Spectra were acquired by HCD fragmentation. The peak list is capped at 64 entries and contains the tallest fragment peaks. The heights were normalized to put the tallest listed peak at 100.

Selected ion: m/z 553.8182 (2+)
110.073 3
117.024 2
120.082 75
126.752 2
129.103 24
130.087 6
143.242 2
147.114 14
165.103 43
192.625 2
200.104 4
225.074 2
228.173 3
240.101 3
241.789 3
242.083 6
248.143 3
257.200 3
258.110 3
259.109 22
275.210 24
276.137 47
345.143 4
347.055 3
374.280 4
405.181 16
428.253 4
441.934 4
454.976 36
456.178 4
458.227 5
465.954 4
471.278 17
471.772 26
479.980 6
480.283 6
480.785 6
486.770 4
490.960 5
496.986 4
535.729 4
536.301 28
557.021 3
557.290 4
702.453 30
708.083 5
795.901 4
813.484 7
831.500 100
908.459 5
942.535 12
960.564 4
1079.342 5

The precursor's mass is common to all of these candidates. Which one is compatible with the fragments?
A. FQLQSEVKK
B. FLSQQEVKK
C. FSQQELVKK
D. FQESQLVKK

Option D: FQESQLVKK.

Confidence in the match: 99%
Assigned peaks: 120.082 [Imm-F], 129.103 [y1-H2O], 130.087 [y1-NH3], 147.114 [y1], 228.173 [internal-VK], 240.101 [internal-QE-H2O], 248.143 [a2], 257.200 [y2-H2O], 258.110 [internal-QE], 259.109 [b2-NH3], 275.210 [y2], 276.137 [b2], 345.143 [internal-QES], 374.280 [y3], 405.181 [b3], 428.253 [internal-SQLV], 458.227 [internal-ESQL], 471.278 [y8-H2O²⁺], 471.772 [y8-NH3²⁺], 480.283 [y8²⁺], 480.785 [y8²⁺ iso1], 702.453 [y6], 813.484 [y7-H2O], 831.500 [y7], 942.535 [y8-NH3]